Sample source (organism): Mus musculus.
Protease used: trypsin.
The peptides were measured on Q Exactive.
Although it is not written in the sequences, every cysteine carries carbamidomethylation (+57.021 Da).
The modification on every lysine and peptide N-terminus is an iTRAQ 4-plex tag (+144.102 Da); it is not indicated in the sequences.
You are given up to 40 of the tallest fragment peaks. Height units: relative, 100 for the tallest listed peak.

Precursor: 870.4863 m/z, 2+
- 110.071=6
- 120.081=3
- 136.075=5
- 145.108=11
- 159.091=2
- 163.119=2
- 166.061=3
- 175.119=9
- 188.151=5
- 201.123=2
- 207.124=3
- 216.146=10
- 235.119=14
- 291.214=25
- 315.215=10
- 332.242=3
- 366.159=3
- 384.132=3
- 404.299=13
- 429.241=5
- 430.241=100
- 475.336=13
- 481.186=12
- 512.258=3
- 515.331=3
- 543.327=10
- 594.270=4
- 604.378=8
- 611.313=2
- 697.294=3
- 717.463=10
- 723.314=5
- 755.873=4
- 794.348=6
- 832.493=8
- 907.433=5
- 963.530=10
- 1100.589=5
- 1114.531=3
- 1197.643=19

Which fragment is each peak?
291.214 [y1], 404.299 [y2], 475.336 [y3], 604.378 [y4], 717.463 [y5], 832.493 [y6], 963.530 [y7], 1100.589 [y8], 1197.643 [y9], 216.146 [b1], 315.215 [b2], 430.241 [b3], 543.327 [b4], 512.258 [b8^2+], 188.151 [a1], 515.331 [a4], 207.124 [internal PH-CO], 235.119 [internal PH], 366.159 [internal PHM], 384.132 [internal HMD], 481.186 [internal PHMD], 594.270 [internal PHMDI], 723.314 [internal PHMDIE], 110.071 [imm H], 145.108 [tag ion]

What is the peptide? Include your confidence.
AVDIPHMDIEALK (99%)